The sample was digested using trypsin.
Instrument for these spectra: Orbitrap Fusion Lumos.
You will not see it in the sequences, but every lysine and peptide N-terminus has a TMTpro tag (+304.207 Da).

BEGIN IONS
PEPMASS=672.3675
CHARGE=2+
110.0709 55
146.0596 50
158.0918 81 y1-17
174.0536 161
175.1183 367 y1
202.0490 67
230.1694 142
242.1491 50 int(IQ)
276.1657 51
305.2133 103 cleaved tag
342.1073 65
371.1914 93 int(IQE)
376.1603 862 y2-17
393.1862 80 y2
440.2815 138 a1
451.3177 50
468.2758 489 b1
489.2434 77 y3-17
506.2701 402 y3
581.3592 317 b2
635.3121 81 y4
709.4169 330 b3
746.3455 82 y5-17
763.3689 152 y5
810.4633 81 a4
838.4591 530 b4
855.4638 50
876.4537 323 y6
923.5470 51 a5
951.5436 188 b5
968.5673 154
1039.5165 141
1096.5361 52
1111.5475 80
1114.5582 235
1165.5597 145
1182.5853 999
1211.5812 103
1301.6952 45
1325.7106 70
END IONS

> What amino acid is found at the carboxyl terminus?
Arginine (R).

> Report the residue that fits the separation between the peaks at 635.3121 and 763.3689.
Taking the difference yields 128.0568, in agreement with glutamine (Q), residue mass 128.0586.

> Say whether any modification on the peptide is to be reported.
Yes. On the peptide: dioxidation on W6.

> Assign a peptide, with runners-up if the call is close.
YIQELW[Dioxidation]R (prob. 0.90)

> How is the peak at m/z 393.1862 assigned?
The ion y2 accounts for m/z 393.1862: the last 2 residues (WR), charge 1+.

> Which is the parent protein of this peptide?
Large ribosomal subunit protein eL15 (Rpl15, Q9CZM2), residues 6 to 12.